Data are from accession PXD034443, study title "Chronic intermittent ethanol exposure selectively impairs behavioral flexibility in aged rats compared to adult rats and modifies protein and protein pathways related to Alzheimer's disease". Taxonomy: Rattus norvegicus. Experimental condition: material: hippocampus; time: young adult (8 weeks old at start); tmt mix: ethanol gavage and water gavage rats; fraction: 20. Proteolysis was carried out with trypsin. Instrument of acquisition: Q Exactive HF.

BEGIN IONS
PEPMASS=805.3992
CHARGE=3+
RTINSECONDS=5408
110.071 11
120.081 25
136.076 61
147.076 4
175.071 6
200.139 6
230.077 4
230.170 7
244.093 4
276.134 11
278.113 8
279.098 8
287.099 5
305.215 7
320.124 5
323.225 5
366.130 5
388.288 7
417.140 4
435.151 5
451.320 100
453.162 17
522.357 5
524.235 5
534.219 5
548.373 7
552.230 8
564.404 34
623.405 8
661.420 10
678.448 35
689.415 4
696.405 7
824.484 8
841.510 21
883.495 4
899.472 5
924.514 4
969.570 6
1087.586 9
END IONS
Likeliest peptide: SSYDVFQLEFNDGAYNIK[TMTpro], 90%
Precursor error: -0.2 ppm
Backbone bonds with an ion: 8 of 17
Order not shown by the fragments: Y3-D4, F6-D12, G13-A14
Ions assigned: y1 451.32, y2 564.40, y3 678.45, y4 841.51, y6 969.57, b2 175.07, b4 453.16, b5 552.23, y3-NH3 661.42, y4-NH3 824.48, b3-H2O 320.12, b4-H2O 435.15, b5-H2O 534.22, a2 147.08, a5 524.24, internal-ND 230.08, internal-DGA 244.09, internal-FQ 276.13, internal-YN 278.11, internal-YD 279.10, internal-NDG 287.10, internal-SYD 366.13, imm F 120.08, imm Y 136.08, whole tag 305.22